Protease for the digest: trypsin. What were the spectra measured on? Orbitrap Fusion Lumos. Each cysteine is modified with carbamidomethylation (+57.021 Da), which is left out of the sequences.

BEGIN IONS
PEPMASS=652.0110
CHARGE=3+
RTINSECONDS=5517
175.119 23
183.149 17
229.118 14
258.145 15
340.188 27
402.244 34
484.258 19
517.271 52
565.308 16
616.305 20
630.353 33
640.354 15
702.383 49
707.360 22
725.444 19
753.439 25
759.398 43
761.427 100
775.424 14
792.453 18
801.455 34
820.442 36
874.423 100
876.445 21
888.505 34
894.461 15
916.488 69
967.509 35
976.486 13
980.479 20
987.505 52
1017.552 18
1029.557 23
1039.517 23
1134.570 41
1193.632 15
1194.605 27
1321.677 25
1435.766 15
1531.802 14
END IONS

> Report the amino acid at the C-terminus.
Arginine [R].

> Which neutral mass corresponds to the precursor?
Multiplying (m/z − 1.00728) by 3 gives a neutral mass of 1953.011 Da.

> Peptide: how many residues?
A total of 17 residues.

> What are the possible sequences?
KHAPCILFIDEIDAVGR
Probability correct: 0.99

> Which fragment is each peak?
175.119,y1
402.244,y4
517.271,y5
630.353,y6
759.398,y7
874.423,y8
987.505,y9
1134.570,y10
707.360,b6
820.442,b7
967.509,b8
484.258,b8(2+)
792.453,a7
229.118,internal ID
Further peaks fit a co-eluting peptide: IRPICLYYDPVNYIR, charge 3, m/z 652.34; its peaks: y4 565.308, b5 640.354, b6 753.439, y6 761.427, y8 1039.517